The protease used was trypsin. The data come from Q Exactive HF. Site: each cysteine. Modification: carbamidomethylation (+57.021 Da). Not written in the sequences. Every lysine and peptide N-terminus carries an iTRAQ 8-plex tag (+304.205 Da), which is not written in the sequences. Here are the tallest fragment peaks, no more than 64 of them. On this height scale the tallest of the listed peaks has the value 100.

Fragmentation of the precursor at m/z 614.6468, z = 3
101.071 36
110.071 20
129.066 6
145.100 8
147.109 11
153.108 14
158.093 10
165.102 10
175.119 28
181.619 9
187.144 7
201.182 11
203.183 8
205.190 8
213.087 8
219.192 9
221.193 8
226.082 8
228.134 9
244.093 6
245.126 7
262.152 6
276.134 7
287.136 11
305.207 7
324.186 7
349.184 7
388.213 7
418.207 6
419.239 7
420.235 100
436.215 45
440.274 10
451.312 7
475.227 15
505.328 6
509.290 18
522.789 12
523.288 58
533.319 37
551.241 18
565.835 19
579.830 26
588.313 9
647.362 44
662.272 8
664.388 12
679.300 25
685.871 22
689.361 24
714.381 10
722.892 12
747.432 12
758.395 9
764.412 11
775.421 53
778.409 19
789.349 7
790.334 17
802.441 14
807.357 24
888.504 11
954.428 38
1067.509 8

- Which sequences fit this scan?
  DLNQLFQQDSSSR
ID confidence: 99%

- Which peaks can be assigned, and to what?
    420.235 b1
  775.421 b4
  436.215 y4
  647.362 b3
  954.428 y8
  533.319 b2
  101.071 immonium Q
  175.119 y1
  679.300 y6
  807.357 y7
  551.241 y5
  790.334 y7-17
  747.432 a4
  888.504 b5
  158.093 y1-17
  228.134 int. LN
  758.395 b4-17
  1067.509 y9
  662.272 y6-17
  349.184 y3
  276.134 int. FQ
  789.349 y7-18
  245.126 y2-17
  262.152 y2
  244.093 int. QD
  418.207 y4-18
  505.328 a2

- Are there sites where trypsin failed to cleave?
  It has none.

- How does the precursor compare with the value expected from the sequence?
  The expected m/z is 614.6480, making the error -2.0 ppm.

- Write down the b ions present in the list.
  b1, b2, b3, b4 and b5.